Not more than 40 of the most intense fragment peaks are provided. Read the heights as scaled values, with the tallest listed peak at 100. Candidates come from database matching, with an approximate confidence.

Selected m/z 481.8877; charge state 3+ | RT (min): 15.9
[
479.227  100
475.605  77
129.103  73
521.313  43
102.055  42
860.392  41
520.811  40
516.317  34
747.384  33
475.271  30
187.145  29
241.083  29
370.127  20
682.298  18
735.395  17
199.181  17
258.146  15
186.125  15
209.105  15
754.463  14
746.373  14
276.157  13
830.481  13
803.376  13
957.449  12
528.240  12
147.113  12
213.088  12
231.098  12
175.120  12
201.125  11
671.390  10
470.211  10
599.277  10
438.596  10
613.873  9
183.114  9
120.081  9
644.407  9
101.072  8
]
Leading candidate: EEEVPGGFAHDEK
Confidence: 0.99
PTMs: none | Chemical formula: C62H90N16O24 | Calculated monoisotopic mass: 1442.6314 Da | Share of listed intensity explained: 45% | Precursor neutral mass: 1442.641 Da | Order not fixed by the main ion series: E1-V4, G7-F8, H10-D11
Assigned peaks:
147.11 → y1
276.16 → y2
528.24 → y4
599.28 → y5
803.38 → y7
860.39 → y8
957.45 → y9
479.23 → y9++
129.10 → y1-H2O
258.15 → y2-H2O
241.08 → b2-H2O
370.13 → b3-H2O
102.06 → a1
231.10 → a2
120.08 → imm F

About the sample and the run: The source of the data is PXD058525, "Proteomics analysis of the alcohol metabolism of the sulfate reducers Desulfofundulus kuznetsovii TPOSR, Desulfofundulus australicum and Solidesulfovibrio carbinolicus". Conditions of this sample: material: cells; genotype: wild type; treatment: electron donor: methanol; dose: 20 mM; medium: sulfate basal medium with cobalt and vitamin B12; time: mid-exponential phase. Proteins were proteolysed with trypsin. Mass spectrometer: Orbitrap Exploris 480. Fragmentation method: HCD.